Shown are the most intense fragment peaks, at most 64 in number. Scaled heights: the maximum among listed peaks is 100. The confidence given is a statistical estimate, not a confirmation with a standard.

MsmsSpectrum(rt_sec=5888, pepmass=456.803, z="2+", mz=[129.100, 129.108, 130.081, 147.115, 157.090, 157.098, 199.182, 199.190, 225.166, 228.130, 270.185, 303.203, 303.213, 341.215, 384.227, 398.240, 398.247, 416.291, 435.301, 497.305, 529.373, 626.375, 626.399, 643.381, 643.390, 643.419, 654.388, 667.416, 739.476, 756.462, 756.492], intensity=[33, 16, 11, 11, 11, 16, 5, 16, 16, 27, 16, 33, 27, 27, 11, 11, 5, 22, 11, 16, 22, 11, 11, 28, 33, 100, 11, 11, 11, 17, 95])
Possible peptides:
1. (carb)-LINLLGVK (confidence 0.85)
Modified residues: carbamylation on the N-terminus
Calculated monoisotopic mass: 911.5804 Da
Explained intensity: 60%
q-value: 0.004
Fragment ions: 129.10 [a1] | 147.12 [y1] | 157.10 [b1] | 270.19 [b2] | 303.20 [y3] | 384.23 [b3] | 398.24 [int NLLG] | 416.29 [y4] | 497.31 [b4] | 529.37 [y5] | 626.40 [y6-NH3] | 643.42 [y6] | 667.42 [b6] | 739.48 [y7-NH3] | 756.49 [y7]

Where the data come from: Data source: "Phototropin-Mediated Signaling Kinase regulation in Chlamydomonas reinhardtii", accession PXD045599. The sample was taken from Chlamydomonas reinhardtii. The digestion used trypsin. The data come from TripleTOF 5600.